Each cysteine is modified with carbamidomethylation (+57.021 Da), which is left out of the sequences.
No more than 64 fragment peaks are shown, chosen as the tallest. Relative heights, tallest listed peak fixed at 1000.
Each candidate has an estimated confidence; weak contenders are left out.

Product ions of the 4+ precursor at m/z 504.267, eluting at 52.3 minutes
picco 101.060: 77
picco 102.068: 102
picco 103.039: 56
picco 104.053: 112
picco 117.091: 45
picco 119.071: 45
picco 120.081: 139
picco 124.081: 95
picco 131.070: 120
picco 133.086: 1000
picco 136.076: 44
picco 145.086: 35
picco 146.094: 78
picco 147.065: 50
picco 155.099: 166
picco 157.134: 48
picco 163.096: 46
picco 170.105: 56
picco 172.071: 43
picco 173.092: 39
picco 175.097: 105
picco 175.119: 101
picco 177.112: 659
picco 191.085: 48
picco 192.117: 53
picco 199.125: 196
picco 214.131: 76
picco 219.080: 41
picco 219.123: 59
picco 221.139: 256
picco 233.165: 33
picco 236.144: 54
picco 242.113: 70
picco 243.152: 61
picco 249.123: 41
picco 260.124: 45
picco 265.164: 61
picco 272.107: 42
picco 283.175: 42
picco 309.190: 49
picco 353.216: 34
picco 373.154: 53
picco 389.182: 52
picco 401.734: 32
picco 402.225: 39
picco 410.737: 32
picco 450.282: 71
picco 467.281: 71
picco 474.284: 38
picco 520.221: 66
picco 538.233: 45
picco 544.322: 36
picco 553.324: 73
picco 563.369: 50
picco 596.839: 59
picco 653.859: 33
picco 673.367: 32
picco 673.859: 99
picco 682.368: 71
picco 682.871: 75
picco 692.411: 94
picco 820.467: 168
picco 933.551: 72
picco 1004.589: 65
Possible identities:
1. MSATFIGNSTAIQELFKR [75%]
2. M(ox)AATFIGNSTAIQELFKR [10%]
3. MASTFIGNSTAIQELFKR [5%]
Different peptides fit this precursor.
Assignments for the first candidate:
picco 101.060: 77 none
picco 102.068: 102 none
picco 103.039: 56 none
picco 104.053: 112 immonium M
picco 117.091: 45 none
picco 119.071: 45 none
picco 120.081: 139 immonium F
picco 124.081: 95 none
picco 131.070: 120 none
picco 133.086: 1000 none
picco 136.076: 44 none
picco 145.086: 35 none
picco 146.094: 78 none
picco 147.065: 50 none
picco 155.099: 166 none
picco 157.134: 48 none
picco 163.096: 46 none
picco 170.105: 56 none
picco 172.071: 43 none
picco 173.092: 39 none
picco 175.097: 105 none
picco 175.119: 101 y1
picco 177.112: 659 none
picco 191.085: 48 a2
picco 192.117: 53 none
picco 199.125: 196 none
picco 214.131: 76 none
picco 219.080: 41 b2
picco 219.123: 59 none
picco 221.139: 256 none
picco 233.165: 33 none
picco 236.144: 54 none
picco 242.113: 70 int(SAT-18)
picco 243.152: 61 none
picco 249.123: 41 none
picco 260.124: 45 int(SAT)
picco 265.164: 61 none
picco 272.107: 42 b3-18
picco 283.175: 42 none
picco 309.190: 49 none
picco 353.216: 34 none
picco 373.154: 53 b4-18
picco 389.182: 52 none
picco 401.734: 32 y6-18^2
picco 402.225: 39 y6-17^2
picco 410.737: 32 y6^2
picco 450.282: 71 y3
picco 467.281: 71 y7^2
picco 474.284: 38 none
picco 520.221: 66 b5-18
picco 538.233: 45 b5
picco 544.322: 36 y9-18^2
picco 553.324: 73 y9^2
picco 563.369: 50 y4
picco 596.839: 59 y10^2
picco 653.859: 33 y11^2
picco 673.367: 32 y12-18^2
picco 673.859: 99 y12-17^2
picco 682.368: 71 y12^2
picco 682.871: 75 y12^2 M+1
picco 692.411: 94 y5
picco 820.467: 168 y6
picco 933.551: 72 y7
picco 1004.589: 65 y8

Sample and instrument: Biological source: Homo sapiens. The proteins had been digested by trypsin. The technique used to fragment the peptides was HCD.